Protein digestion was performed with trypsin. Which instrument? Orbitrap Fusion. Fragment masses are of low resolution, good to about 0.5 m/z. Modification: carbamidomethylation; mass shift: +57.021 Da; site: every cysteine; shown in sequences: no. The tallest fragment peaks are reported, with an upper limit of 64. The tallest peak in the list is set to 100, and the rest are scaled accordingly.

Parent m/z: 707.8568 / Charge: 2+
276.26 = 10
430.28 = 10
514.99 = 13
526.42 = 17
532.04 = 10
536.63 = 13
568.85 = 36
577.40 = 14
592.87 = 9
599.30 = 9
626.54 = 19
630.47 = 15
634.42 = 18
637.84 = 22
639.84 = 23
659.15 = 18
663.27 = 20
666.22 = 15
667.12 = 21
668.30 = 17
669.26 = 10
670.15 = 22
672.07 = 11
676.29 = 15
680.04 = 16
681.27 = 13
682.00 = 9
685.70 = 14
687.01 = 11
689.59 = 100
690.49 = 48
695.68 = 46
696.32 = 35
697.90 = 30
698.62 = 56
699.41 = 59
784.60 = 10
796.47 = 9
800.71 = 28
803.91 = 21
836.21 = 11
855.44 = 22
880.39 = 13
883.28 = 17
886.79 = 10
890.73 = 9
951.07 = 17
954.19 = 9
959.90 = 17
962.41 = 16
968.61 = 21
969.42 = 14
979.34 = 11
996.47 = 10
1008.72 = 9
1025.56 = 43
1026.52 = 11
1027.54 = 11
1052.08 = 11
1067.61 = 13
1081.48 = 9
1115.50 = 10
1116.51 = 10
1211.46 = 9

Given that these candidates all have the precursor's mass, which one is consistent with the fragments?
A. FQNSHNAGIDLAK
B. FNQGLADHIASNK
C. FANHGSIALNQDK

(B)

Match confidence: almost certain, 99%
Peaks accounted for:
* 430.28 = b4-NH3
* 577.40 = y11++
* 634.42 = y12++
* 698.62 = p-H2O++
* 784.60 = y7
* 855.44 = y8
* 883.28 = b8
* 968.61 = y9
* 969.42 = y9 13C
* 996.47 = b9
* 1025.56 = y10
* 1026.52 = y10 13C
* 1067.61 = b10